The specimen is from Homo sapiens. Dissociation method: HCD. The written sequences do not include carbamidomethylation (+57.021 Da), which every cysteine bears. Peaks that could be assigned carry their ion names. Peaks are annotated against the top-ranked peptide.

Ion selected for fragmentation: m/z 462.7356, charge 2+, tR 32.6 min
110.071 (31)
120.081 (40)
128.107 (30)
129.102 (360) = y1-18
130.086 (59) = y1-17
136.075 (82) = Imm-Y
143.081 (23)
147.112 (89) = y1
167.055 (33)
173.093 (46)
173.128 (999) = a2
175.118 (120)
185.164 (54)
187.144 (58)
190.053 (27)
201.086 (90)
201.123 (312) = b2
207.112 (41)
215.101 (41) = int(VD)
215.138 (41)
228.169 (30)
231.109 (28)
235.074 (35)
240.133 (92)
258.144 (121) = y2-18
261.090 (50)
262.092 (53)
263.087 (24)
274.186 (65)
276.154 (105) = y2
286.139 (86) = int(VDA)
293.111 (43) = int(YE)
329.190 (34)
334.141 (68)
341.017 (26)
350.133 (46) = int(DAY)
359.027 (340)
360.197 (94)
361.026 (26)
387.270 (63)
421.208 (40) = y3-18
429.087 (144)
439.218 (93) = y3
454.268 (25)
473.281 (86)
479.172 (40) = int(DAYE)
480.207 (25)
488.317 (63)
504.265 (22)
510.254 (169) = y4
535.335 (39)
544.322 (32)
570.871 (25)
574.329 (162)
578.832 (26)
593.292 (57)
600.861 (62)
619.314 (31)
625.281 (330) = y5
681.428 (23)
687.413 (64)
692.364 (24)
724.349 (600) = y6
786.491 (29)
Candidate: SLVDAYEK, probability 99%
Chemical formula: C41H65N9O15
Calculated mass: 923.4600 Da
Precursor mass error: -3.6 ppm
Cleavages seen: 6 of 7
From protein: Dihydropyrimidinase-related protein 5 (DPYSL5, Q9BPU6)
Location: 108-115
Protein's organism: Homo sapiens